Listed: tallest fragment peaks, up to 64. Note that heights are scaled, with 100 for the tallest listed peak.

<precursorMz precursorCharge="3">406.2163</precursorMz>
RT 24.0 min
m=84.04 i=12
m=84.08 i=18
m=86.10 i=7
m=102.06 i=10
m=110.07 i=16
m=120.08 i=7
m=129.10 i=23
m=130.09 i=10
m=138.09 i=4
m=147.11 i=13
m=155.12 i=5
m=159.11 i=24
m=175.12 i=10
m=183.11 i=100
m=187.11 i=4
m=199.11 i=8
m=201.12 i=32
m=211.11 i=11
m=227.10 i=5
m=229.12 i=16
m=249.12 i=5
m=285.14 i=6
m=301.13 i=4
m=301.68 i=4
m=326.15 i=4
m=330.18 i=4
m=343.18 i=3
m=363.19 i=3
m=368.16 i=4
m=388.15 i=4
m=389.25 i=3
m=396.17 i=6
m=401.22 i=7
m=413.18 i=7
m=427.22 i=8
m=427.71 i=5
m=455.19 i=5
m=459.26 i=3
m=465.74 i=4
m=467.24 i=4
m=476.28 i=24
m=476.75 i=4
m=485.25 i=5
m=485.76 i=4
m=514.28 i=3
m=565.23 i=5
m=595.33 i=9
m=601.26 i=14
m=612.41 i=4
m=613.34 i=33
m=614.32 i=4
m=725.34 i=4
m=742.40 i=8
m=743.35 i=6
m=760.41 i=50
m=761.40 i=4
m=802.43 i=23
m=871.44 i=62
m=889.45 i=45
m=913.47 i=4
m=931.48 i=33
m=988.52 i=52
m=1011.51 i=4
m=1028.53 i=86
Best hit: EVVEFHSNKK
Certainty: 99%
Other candidates: none found
Mass error: +1.9 ppm
Matched intensity: 52%
Bonds covered: 7 of 9
Protein: 40S small subunit processome assembly factor 1 (FSAF1, Q8NDD1)
Species: Homo sapiens
Stretches of unproven order: E1-V2, N8-K9
Peak annotations:
871.44 → y7-H2O
988.52 → y8
760.41 → y6
889.45 → y7
613.34 → y5
201.12 → a2
476.28 → y4
129.10 → y1-H2O
84.08 → immonium K-NH3
229.12 → b2
110.07 → immonium H
147.11 → y1
84.04 → immonium E-H2O
211.11 → b2-H2O
102.06 → a1
130.09 → y1-NH3
595.33 → y5-H2O
742.40 → y6-H2O
120.08 → immonium F
285.14 → FH internal
485.76 → y8-H2O++
330.18 → y8+++
467.24 → HSNK internal
459.26 → y4-NH3
389.25 → y3

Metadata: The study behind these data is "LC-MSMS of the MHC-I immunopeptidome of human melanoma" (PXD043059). Species of origin: Homo sapiens. Recorded for this sample: extract: MHC class I immunoprecipitated peptides. The peptides were measured without protease digestion. The instrument used was orbitrap.